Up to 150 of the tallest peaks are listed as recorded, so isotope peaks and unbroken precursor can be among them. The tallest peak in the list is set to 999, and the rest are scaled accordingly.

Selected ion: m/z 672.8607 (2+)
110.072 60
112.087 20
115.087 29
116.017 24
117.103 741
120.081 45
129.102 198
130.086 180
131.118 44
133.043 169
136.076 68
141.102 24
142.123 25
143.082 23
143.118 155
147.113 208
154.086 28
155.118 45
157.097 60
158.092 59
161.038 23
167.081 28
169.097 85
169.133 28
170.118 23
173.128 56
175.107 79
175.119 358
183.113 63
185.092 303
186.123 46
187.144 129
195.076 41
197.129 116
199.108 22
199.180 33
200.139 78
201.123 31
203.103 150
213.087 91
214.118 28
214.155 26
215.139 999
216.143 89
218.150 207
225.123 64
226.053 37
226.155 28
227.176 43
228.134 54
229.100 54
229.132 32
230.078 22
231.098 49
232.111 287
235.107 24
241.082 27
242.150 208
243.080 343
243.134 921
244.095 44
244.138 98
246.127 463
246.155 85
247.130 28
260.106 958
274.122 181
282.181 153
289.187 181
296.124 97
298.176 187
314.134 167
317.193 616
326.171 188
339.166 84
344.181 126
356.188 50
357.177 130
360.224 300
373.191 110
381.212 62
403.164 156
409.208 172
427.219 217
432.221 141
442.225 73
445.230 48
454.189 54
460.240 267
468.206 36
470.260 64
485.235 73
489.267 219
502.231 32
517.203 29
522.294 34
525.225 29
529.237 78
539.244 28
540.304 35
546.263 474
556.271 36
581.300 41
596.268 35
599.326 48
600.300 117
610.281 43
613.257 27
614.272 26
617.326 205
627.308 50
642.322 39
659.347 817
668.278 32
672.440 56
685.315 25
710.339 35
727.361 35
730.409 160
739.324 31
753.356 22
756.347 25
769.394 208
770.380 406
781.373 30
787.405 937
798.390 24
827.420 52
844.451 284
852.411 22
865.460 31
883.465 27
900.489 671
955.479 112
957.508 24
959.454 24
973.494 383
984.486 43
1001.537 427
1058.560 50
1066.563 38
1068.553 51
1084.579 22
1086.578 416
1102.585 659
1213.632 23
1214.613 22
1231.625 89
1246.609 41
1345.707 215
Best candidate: LETTLQLNDAAR
Probability correct: 99%
Modifications: none
Formula: C56H97N17O21
Theoretical neutral mass: 1343.7045 Da
Mass error: +1.7 ppm
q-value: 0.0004
Observed mass: 1343.707 Da
Fragment ions:
  175.119 y1
  246.155 y2
  317.193 y3
  432.221 y4
  546.263 y5
  659.347 y6
  787.405 y7
  900.489 y8
  1001.537 y9
  1102.585 y10
  1231.625 y11
  243.134 b2
  344.181 b3
  445.230 b4
  158.092 y1-17
  229.132 y2-17
  529.237 y5-17
  642.322 y6-17
  769.394 y7-18
  770.380 y7-17
  883.465 y8-17
  1084.579 y10-18
  225.123 b2-18
  326.171 b3-18
  427.219 b4-18
  540.304 b5-18
  215.139 a2
  115.087 internal AA-28
  143.082 internal AA
  175.107 internal TT-28
  185.092 internal TT-18
  200.139 internal LN-28
  203.103 internal TT
  213.087 internal ET-18
  214.155 internal LQ-28
  228.134 internal LN
  230.078 internal ND
  231.098 internal ET
  242.150 internal LQ
  112.087 Imm-R-17
  216.143 a2 iso1
  244.138 b2 iso1

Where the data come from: The study's record names Spodoptera frugiperda and Trichoplusia ni. Sample conditions: strain: Sf21; material: cells; extract: tryptic peptides, high pH reversed-phase prefractionated; method: MaxQuant Andromeda peak list, HCD FTMS. Protein cleavage by trypsin. Fragment m/z values are singly charged equivalents where a charge could be assigned, and as recorded otherwise.